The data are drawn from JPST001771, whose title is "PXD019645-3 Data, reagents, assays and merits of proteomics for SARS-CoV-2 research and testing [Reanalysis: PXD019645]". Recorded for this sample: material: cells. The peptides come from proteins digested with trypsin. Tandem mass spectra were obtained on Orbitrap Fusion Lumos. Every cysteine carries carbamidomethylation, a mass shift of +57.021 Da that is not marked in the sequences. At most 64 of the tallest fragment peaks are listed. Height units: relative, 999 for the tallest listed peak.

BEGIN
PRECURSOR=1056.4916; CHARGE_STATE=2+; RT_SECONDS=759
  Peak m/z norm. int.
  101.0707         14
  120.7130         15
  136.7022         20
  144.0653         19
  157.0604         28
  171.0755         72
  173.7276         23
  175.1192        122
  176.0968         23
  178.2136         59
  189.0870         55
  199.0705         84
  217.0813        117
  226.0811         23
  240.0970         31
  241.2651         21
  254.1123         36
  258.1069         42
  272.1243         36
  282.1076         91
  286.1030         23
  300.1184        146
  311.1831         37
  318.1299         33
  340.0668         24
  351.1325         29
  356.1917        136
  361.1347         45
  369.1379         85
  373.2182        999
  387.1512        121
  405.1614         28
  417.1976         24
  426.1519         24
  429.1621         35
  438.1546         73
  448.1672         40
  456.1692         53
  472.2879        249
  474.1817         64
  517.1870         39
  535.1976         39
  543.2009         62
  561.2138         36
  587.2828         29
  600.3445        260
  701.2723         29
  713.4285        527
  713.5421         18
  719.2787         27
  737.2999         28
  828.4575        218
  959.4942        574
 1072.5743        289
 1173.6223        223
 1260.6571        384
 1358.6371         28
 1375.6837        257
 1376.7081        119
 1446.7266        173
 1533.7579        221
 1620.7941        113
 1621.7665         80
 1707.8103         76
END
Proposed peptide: DTTSSSSADSTIMDIQVPTR
Posterior probability: 99%
Modifications: none; Theoretical neutral mass: 2110.9688 Da; Cleavages seen: 17 of 19; Measured neutral mass: 2110.969 Da; Order not fixed by the main ion series: D1-T2, P18-T19
Assignments: y3 373.2182; y8 959.4942; y6 713.4285; y11 1260.6571; y9 1072.5743; y5 600.3445; y12 1375.6837; y4 472.2879; y10 1173.6223; y14 1533.7579; y7 828.4575; y13 1446.7266; b3-H2O 300.1184; y3-NH3 356.1917; y1 175.1192; b4-H2O 387.1512; b2 217.0813; y15 1620.7941; b2-H2O 199.0705; y16 1707.8103; b5-H2O 474.1817; a2 189.0870; int(SSAD) 361.1347; b6-H2O 561.2138; b3 318.1299; b8 737.2999; y12-NH3 1358.6371; b4 405.1614; b8-H2O 719.2787; int(DSTI) 417.1976; Q immonium 101.0707